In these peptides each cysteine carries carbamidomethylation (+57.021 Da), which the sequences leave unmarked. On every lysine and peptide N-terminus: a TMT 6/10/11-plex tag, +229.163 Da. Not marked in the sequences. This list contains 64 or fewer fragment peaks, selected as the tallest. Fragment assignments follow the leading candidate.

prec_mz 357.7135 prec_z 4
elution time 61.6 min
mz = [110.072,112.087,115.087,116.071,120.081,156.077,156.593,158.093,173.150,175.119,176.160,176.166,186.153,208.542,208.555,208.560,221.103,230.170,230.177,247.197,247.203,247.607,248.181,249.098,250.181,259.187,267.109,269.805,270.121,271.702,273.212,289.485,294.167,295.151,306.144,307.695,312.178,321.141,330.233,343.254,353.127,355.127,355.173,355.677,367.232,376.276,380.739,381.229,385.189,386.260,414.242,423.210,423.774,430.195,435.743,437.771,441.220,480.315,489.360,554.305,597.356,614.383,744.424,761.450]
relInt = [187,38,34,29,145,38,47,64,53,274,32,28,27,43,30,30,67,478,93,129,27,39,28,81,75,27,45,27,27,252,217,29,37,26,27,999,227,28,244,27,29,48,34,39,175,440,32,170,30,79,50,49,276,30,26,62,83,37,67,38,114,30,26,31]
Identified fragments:
ion	m/z
y1	175.119
y2	312.178
y2++	156.593
y3	441.220
y4	554.305
b1	343.254
b2++	250.181
b3	614.383
b3++	307.695
b4	761.450
b4++	381.229
b5++	437.771
y1-NH3	158.093
y2-H2O	294.167
y2-NH3	295.151
y3-H2O	423.210
b3-NH3	597.356
b4-NH3	744.424
EH-H2O internal	249.098
EH internal	267.109
H immonium	110.072
R-NH3 immonium	112.087
F immonium	120.081
cleaved tag	230.170
Likeliest peptide: LRDFLLEHR
Assignment confidence: 0.99
Modifications: only the fixed ones | Elemental formula: C62[13C]4H107N18[15N]O16 | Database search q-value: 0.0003 | From protein: Syntaxin-18 (STX18, Q9P2W9) | Location: 63-71 | Protein's organism: Homo sapiens

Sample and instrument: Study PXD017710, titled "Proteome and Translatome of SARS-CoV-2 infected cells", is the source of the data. Sample origin: Homo sapiens. Sample details: run type: fraction series; material: cells; fraction: 6. The digesting enzyme was trypsin. Instrument used: Q Exactive HF. Fragmentation used: HCD.